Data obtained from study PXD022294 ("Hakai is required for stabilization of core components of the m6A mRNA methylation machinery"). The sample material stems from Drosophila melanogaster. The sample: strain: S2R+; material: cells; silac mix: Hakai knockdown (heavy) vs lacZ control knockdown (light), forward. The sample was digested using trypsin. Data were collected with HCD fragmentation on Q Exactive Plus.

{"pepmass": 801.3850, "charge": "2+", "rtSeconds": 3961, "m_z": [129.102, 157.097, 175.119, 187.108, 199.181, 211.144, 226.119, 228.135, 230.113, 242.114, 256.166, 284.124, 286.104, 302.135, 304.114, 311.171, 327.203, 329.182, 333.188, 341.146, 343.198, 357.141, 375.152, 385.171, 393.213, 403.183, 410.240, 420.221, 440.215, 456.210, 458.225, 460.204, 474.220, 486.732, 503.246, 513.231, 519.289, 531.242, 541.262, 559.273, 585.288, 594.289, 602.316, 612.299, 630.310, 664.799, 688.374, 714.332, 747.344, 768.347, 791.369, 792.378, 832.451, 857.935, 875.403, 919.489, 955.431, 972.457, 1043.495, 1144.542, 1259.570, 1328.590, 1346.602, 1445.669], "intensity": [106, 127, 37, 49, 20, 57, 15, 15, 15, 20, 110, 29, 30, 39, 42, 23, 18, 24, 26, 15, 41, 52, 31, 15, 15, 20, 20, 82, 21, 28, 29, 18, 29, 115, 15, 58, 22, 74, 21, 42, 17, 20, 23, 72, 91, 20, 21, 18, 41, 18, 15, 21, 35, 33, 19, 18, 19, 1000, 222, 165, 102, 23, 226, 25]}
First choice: GVVSDTAPQC(nem)VSSAR
Match probability: 99%
Precursor mass error: +2.4 ppm; Intensity explained: 82%; Cleavages seen: 12 of 14; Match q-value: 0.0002; Protein match: 2-hydroxyacyl-CoA lyase (Hacl, Q7K3B7); Position in protein: 242-256; Order taken from the database: G1-V2, S13-A14
Fragment ions: a2 = 129.102, b2 = 157.097, y1 = 175.119, internal VS = 187.108, internal PQ = 226.119, b3 = 256.166, internal VSD-18 = 284.124, internal SDT-18 = 286.104, internal VSD = 302.135, internal SDT = 304.114, y3 = 333.188, b4 = 343.198, internal SDTA = 375.152, internal DTAP = 385.171, internal VSDT = 403.183, y4 = 420.221, b5-18 = 440.215, b5 = 458.225, y8(2+) = 486.732, y5 = 519.289, b6-18 = 541.262, b6 = 559.273, a7 = 602.316, b7-18 = 612.299, b7 = 630.310, y12-18(2+) = 664.799, y13-18(2+) = 714.332, y6 = 747.344, parent-18(2+) = 792.378, y7 = 875.403, y8-17 = 955.431, y8 = 972.457, y9 = 1043.495, y10 = 1144.542, y11 = 1259.570, y12-18 = 1328.590, y12 = 1346.602, y13 = 1445.669